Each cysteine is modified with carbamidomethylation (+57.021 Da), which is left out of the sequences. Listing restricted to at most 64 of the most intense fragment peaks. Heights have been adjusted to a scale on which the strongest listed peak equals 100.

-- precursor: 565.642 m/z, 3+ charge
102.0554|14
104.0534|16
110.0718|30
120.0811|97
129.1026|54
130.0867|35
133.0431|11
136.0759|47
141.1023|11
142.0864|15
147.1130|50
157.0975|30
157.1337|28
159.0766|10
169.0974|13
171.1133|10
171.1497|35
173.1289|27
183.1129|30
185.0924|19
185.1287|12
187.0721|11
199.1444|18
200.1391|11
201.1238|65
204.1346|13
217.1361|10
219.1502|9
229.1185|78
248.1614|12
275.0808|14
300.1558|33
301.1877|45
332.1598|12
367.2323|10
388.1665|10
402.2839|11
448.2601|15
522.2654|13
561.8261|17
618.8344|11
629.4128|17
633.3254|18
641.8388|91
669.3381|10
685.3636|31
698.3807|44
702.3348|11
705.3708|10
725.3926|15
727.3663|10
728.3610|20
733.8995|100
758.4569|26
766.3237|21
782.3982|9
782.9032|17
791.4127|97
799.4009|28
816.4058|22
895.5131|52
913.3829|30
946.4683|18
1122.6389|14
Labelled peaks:
| m/z | ion |
|---|---|
| 147.1130 | y(1) +K |
| 402.2839 | y(3) +RV |
| 629.4128 | y(5) +NI |
| 758.4569 | y(6) +E |
| 895.5131 | y(7) +H |
| 448.2601 | y(7)++ |
| 1122.6389 | y(9) +NI |
| 561.8261 | y(9)++ |
| 641.8388 | y(10)++ +C |
| 698.3807 | y(11)++ +L |
| 733.8995 | y(12)++ +A |
| 791.4127 | y(13)++ +D |
| 229.1185 | b(2) +LD |
| 300.1558 | b(3) +A |
| 129.1026 | y(1)-H2O |
| 130.0867 | y(1)-NH3 |
| 633.3254 | y(10)-NH3++ |
| 725.3926 | y(12)-NH3++ |
| 782.9032 | y(13)-NH3++ |
| 201.1238 | a(2) |
| 157.1337 | int(AL-CO) |
| 159.0766 | int(DA-CO) |
| 185.1287 | int(AL) |
| 187.0721 | int(DA) |
| 275.0808 | int(CN) |
| 388.1665 | int(LCN) |
| 102.0554 | E immonium |
| 110.0718 | H immonium |
| 133.0431 | C(cam) immonium |
ID: LDALCNIHENIRVK, probability 0.90
Modifications: only the fixed ones
Monoisotopic mass: 1693.8934 Da
Explained intensity: 57%
Backbone bonds with an ion: 10 of 13
Organism: Homo sapiens
Precursor neutral mass: 1693.904 Da

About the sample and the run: The sample was prepared from Homo sapiens. Enzyme: trypsin. Ions fragmented via HCD.